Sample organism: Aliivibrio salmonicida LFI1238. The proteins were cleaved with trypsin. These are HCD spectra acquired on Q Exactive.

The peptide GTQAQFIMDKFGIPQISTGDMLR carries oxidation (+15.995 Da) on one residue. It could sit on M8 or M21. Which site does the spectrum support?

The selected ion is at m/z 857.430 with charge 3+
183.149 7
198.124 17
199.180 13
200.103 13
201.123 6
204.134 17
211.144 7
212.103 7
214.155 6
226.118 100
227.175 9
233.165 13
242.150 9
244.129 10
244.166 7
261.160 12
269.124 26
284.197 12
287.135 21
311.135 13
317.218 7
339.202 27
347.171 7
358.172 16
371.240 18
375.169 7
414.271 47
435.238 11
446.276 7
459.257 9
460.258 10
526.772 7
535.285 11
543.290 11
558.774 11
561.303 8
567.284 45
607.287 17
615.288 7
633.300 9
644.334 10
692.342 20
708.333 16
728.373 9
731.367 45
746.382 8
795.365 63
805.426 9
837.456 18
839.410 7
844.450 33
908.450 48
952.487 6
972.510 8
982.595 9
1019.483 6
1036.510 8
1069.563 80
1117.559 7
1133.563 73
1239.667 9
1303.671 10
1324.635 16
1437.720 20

Site: M21. Peptide: GTQAQFIMDKFGIPQISTGDM(ox)LR. The assignment to M21 agrees with y10²⁺ at 567.284, y7 at 795.365 and y8 at 908.450, while the assignment to M8 does not.

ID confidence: 0.99
Peak annotations: y3 at 435.238, y5 at 607.287, y6 at 708.333, y7 at 795.365, y8 at 908.450, y9 at 1036.510, y10 at 1133.563, y10²⁺ at 567.284, y12 at 1303.671, b3 at 287.135, b4 at 358.172, b6 at 633.300, b7 at 746.382, b12 at 1324.635, b13 at 1437.720, y3-CH4SO at 371.240, y5-CH4SO at 543.290, y6-CH4SO at 644.334, y7-CH4SO at 731.367, y8-CH4SO at 844.450, y9-CH4SO at 972.510, y9-NH3 at 1019.483, y10-CH4SO at 1069.563, y10-CH4SO²⁺ at 535.285, y10-NH3²⁺ at 558.774, y12-CH4SO at 1239.667, b3-H2O at 269.124, b6-H2O at 615.288, b7-H2O at 728.373, int(IPQ) at 339.202, int(AQF) at 347.171, int(MDK) at 375.169, int(KFGI) at 446.276, int(AQFI) at 460.258